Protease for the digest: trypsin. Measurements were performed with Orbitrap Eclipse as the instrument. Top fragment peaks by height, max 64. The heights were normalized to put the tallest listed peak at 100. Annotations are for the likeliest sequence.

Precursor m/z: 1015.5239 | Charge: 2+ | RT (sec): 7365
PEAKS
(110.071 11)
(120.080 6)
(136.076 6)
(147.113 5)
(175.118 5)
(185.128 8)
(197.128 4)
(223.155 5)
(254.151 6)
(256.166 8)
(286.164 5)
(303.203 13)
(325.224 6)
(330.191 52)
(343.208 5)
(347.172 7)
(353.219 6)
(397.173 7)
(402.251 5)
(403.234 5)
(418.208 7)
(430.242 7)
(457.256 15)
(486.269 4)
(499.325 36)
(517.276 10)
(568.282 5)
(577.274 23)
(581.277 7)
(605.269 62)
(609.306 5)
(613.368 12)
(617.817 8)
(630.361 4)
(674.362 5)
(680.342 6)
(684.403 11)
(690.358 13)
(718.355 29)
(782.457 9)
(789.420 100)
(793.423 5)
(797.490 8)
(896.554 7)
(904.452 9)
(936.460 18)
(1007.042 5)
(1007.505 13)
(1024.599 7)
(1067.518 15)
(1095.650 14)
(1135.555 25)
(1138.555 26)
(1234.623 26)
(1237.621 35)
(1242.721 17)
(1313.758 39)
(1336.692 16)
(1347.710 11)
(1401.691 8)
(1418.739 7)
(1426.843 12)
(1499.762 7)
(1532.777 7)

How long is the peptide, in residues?
A total of 19 residues.

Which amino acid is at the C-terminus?
Arginine [R].

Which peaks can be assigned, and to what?
y(1) +R at 175.118 | y(3) +PA at 343.208 | y(4) +S at 430.242 | y(7) +PYV at 789.420 | y(8) +D at 904.452 | y(9) +Y at 1067.518 | y(10) +A at 1138.555 | y(11) +V at 1237.621 | y(12) +V at 1336.692 | y(13) +Y at 1499.762 | b(2) +IA at 185.128 | b(3) +A at 256.166 | b(4) +F at 403.234 | b(8) at 793.423 | y(6)-H2O at 674.362 | internal AAFG at 347.172 | Imm-F at 120.080 | Imm-Y at 136.076

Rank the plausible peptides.
IAAFGAYVVAYDPYVSPAR
Probability: 99%
Also possible: none found

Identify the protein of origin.
D-3-phosphoglycerate dehydrogenase (serA, P9WNX3), residues 160 to 178.